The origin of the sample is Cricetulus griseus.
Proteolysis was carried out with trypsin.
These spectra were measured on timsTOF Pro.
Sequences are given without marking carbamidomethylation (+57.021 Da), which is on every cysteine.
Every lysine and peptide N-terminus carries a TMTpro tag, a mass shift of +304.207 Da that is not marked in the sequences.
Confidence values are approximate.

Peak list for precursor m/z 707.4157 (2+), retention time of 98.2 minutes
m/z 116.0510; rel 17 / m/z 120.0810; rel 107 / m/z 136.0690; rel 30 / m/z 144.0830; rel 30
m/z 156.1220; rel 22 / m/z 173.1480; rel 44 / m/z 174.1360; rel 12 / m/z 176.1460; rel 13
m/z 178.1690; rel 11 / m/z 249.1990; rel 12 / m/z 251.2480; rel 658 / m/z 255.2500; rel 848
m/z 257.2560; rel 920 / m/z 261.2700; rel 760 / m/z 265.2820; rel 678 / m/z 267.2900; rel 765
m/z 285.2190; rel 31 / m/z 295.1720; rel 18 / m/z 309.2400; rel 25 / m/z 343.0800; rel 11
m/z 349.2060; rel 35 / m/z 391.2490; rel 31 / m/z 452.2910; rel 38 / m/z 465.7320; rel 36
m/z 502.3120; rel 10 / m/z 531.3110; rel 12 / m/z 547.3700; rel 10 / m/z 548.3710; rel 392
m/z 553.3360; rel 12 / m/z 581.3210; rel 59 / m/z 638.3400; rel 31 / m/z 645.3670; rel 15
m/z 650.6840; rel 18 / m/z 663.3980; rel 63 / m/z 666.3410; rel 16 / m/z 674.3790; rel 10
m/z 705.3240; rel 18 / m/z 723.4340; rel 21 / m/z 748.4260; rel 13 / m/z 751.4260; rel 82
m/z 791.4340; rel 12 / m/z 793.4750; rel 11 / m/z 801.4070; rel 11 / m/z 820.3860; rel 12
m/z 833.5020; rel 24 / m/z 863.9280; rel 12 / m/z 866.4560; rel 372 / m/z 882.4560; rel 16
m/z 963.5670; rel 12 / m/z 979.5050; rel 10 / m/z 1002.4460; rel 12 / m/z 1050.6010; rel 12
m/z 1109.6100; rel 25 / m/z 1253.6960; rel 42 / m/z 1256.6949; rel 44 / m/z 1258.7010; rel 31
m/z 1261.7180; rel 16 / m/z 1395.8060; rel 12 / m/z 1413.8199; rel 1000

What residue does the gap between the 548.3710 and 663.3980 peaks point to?
A difference of 115.0270 is observed; it matches aspartate (D), residue mass 115.0269.

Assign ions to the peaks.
[(548.3710, "y2 +PK"), (663.3980, "y3 +D"), (833.5020, "y5 +GI"), (581.3210, "b2 +FE"), (638.3400, "b3 +G"), (751.4260, "b4 +I"), (866.4560, "b5 +D"), (553.3360, "a2"), (723.4340, "a4"), (1413.8199, "precursor"), (120.0810, "immonium F")]

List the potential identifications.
{"FEGIDPK": 0.95}

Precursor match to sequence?
Calculated m/z: 707.4153; error: +0.6 ppm.

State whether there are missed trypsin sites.
There are none.

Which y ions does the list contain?
y2, y3 and y5.

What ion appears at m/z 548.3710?
At m/z 548.3710 the ion is y2, which denotes the last 2 residues (PK), charge 1+.